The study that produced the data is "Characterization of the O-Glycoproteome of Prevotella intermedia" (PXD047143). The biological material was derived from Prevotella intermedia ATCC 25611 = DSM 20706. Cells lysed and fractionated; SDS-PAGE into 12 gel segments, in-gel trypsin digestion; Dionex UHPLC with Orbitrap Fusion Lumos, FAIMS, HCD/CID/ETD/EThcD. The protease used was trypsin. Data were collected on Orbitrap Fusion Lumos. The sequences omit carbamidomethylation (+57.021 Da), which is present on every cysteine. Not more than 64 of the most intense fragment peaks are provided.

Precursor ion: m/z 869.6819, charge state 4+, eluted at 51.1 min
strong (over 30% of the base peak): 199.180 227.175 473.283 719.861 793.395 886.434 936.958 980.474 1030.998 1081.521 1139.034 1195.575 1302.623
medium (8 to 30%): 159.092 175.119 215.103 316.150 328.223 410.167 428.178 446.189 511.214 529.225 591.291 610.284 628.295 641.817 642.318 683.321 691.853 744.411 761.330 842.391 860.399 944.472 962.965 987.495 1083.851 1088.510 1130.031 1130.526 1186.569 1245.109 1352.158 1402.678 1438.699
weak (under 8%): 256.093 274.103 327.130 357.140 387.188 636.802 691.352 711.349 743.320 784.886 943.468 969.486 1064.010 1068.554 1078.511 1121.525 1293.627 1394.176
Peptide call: LITN[+0.9840]GTATVDVLDTTSTWFGVTHNADRDGAVAR
Chance of being right: 90%
Other candidates: -
Mods: deamidation on N4
Precursor error: -0.9 ppm
Backbone bonds with an ion: 21 of 32
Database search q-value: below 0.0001
Observed mass: 3474.698 Da
Assigned peaks:
| m/z | ion |
|---|---|
| 159.09 | Imm-W |
| 175.12 | y_1 |
| 199.18 | a_2 |
| 215.10 | VD internal |
| 227.18 | b_2 |
| 256.09 | TN[+0.9840]G-18 internal |
| 274.10 | TN[+0.9840]G internal |
| 316.15 | TVD internal |
| 328.22 | b_3 |
| 387.19 | ITN[+0.9840]G internal |
| 473.28 | y_5 |
| 591.29 | y_11^2+ |
| 641.82 | y_12^2+ |
| 642.32 | y_12^2+ iso1 |
| 691.35 | y_13^2+ |
| 691.85 | y_13^2+ iso1 |
| 711.35 | y_14-17^2+ |
| 719.86 | y_14^2+ |
| 744.41 | y_7 |
| 784.89 | y_15-17^2+ |
| 793.40 | y_15^2+ |
| 886.43 | y_16^2+ |
| 936.96 | y_17^2+ |
| 969.49 | b_10-18 |
| 980.47 | y_18^2+ |
| 987.50 | b_10 |
| 1031.00 | y_19^2+ |
| 1068.55 | b_11-18 |
| 1081.52 | y_20^2+ |
| 1083.85 | y_31^3+ |
| 1130.03 | y_21-18^2+ |
| 1130.53 | y_21-17^2+ |
| 1139.03 | y_21^2+ |
| 1186.57 | y_22-18^2+ |
| 1195.58 | y_22^2+ |
| 1245.11 | y_23^2+ |
| 1293.63 | y_24-18^2+ |
| 1302.62 | y_24^2+ |
| 1352.16 | y_25^2+ |
| 1394.18 | y_26-17^2+ |
| 1402.68 | y_26^2+ |